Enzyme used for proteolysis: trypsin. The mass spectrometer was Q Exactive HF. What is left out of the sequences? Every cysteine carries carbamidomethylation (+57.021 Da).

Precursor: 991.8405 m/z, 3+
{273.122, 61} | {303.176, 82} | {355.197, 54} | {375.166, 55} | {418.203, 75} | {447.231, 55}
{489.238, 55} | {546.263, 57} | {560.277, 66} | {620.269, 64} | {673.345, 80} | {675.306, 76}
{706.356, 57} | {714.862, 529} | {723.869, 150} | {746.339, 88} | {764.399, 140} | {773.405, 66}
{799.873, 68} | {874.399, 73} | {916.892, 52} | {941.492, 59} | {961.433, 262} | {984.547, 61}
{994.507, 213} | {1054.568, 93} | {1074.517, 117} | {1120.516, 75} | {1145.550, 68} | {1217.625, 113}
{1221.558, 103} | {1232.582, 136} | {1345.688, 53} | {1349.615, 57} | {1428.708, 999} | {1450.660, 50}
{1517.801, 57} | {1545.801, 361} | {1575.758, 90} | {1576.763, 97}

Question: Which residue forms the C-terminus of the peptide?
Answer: R (arginine).

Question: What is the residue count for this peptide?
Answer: Its length is 28 residues.

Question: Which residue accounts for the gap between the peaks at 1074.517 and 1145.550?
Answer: Gap: 71.033 | Match: alanine (A) | Residue mass: 71.037

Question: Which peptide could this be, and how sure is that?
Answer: SGGSSLARPQLYQTVPVSAISQAEQQDR
Assignment confidence: 0.99
Could also be: nothing close

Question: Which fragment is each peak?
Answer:
- y2-NH3, 273.122
- int PVSA, 355.197
- y3, 418.203
- b6, 489.238
- y4, 546.263
- b7, 560.277
- b13(2+), 673.345
- y5, 675.306
- y13-NH3(2+), 706.356
- y13(2+), 714.862
- b14(2+), 723.869
- y6, 746.339
- y14(2+), 764.399
- b15(2+), 773.405
- y7, 874.399
- b10, 941.492
- y8, 961.433
- b11, 1054.568
- y9, 1074.517
- y10, 1145.550
- b12, 1217.625
- y11, 1232.582
- b13, 1345.688
- y13, 1428.708
- a15, 1517.801
- b15, 1545.801

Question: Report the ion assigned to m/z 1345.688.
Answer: m/z 1345.688 is identified as b13, representing the first 13 residues (SGGSSLARPQLYQ), charge 1+.

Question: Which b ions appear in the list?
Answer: b6, b7, b10, b11, b12, b13, b14 and b15.